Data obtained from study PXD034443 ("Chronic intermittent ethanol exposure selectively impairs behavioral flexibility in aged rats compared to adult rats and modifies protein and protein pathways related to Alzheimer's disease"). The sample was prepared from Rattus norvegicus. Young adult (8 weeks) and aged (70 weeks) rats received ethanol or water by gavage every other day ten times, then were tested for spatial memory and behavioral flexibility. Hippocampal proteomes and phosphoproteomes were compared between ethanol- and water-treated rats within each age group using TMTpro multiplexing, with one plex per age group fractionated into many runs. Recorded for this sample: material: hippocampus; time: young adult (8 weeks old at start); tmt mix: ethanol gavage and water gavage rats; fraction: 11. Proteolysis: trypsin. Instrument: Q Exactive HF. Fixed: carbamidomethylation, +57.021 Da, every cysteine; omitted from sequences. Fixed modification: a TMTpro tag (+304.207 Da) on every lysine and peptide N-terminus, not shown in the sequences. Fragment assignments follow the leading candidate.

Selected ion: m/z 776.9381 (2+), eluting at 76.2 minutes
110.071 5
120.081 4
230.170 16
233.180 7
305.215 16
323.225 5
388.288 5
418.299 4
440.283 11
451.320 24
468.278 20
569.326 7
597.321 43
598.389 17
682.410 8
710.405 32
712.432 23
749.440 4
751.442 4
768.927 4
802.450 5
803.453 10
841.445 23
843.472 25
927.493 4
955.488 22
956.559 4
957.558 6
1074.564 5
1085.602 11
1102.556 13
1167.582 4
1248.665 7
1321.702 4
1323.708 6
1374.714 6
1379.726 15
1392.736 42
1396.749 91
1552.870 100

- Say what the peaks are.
  120.081  imm(F)
305.215  intact tag
440.283  a1
451.320  y1
468.278  b1
569.326  a2
597.321  b2
598.389  y2
682.410  a3
710.405  b3
712.432  y3
841.445  b4
843.472  y4
927.493  a5
955.488  b5
956.559  y5
1074.564  a6
1085.602  y6
1102.556  b6
1552.870  p

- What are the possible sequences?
  YEIMNFK (confidence 0.99)

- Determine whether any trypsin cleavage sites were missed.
  Missed sites: 0.

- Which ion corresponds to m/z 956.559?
  The identity of the m/z 956.559 peak is y5: the last 5 residues (IMNFK), charge 1+.

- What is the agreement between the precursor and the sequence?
  Error in ppm: 0.0 (calculated m/z 776.9381).

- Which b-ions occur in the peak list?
  b1, b2, b3, b4, b5 and b6.